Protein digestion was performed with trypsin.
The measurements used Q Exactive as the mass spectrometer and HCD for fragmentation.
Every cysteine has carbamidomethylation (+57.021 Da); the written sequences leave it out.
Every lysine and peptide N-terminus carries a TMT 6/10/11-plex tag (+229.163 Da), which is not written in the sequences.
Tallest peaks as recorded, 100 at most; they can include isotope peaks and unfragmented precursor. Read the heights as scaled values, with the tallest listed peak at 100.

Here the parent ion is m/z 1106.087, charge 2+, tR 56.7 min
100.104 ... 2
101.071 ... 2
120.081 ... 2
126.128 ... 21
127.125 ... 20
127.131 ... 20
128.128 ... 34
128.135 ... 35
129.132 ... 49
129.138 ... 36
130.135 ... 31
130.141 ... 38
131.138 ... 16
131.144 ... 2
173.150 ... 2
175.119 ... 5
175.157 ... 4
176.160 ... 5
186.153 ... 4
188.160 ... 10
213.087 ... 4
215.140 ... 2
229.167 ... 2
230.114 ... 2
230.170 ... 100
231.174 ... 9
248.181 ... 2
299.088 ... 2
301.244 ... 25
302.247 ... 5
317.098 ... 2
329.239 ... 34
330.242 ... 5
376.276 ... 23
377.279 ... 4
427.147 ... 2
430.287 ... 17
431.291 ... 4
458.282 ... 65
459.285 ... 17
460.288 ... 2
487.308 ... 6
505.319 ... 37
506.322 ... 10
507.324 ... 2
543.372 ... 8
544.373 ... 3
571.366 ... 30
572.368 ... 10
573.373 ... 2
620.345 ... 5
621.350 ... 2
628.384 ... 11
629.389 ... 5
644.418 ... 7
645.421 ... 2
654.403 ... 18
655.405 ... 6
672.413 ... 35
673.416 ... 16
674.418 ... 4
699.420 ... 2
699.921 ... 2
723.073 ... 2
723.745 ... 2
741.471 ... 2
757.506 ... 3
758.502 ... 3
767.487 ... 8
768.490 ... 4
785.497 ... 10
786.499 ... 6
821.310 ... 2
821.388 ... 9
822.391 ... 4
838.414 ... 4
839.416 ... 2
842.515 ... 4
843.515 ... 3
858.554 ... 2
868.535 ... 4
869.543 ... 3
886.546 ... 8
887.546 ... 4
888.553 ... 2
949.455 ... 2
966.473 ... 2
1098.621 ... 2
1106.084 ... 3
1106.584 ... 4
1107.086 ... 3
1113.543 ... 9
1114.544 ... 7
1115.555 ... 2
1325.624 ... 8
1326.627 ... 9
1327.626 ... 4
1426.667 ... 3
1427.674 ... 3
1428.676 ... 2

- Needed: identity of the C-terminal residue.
  Lysine, written K.

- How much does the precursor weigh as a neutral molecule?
  The calculation (m/z − 1.00728) × 2 returns 2210.159 Da.

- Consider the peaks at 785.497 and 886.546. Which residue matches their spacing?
  gap=101.049; residue=threonine (T); residue mass=101.048

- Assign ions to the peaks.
  376.276 y1+, 505.319 y2+, 620.345 y3+, 838.414 y4+, 966.473 y5+, 1113.543 y6+, 1325.624 y8+, 1426.667 y9+, 329.239 b1+, 458.282 b2+, 571.366 b3+, 672.413 b4+, 785.497 b5+, 886.546 b6+, 1098.621 b8+, 487.308 y2-H2O+, 821.388 y4-NH3+, 949.455 y5-NH3+, 654.403 b4-H2O+, 767.487 b5-H2O+, 868.535 b6-H2O+, 301.244 a1+, 430.287 a2+, 543.372 a3+, 644.418 a4+, 757.506 a5+, 858.554 a6+, 1106.084 parent++, 213.087 PD internal, 215.140 LT internal, 821.310 PDFQW[Dioxidation]D internal, 101.071 Q immonium, 120.081 F immonium, 230.170 cleaved tag, 126.128 tag reporter, 127.125 tag reporter, 127.131 tag reporter, 128.128 tag reporter, 128.135 tag reporter, 129.132 tag reporter, 129.138 tag reporter, 130.135 tag reporter, 130.141 tag reporter, 131.138 tag reporter, 131.144 tag reporter, 231.174 cleaved tag M+1, 302.247 a1+ M+1, 330.242 b1+ M+1, 377.279 y1+ M+1, 431.291 a2+ M+1, 459.285 b2+ M+1, 460.288 b2+ M+2, 506.322 y2+ M+1, 507.324 y2+ M+2, 544.373 a3+ M+1, 572.368 b3+ M+1, 573.373 b3+ M+2, 621.350 y3+ M+1, 645.421 a4+ M+1, 655.405 b4-H2O+ M+1, 673.416 b4+ M+1, 674.418 b4+ M+2, 768.490 b5-H2O+ M+1, 786.499 b5+ M+1, 822.391 y4-NH3+ M+1, 839.416 y4+ M+1, 869.543 b6-H2O+ M+1, 887.546 b6+ M+1, 888.553 b6+ M+2, 1106.584 parent++ M+1, 1107.086 parent++ M+2, 1114.544 y6+ M+1, 1115.555 y6+ M+2, 1326.627 y8+ M+1, 1327.626 y8+ M+2, 1427.674 y9+ M+1, 1428.676 y9+ M+2

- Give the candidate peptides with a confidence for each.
  #1 VELTITPDFQW[Dioxidation]DEK | 90%

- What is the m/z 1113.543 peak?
  The identity of the m/z 1113.543 peak is y6+: the last 6 residues (FQWDEK), charge 1+.

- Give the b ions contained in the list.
  b1, b2, b3, b4, b5, b6 and b8.

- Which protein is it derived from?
  U5 small nuclear ribonucleoprotein 200 kDa helicase (Snrnp200, Q6P4T2), residues 1200 to 1213.

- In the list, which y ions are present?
  y1, y2, y3, y4, y5, y6, y8 and y9.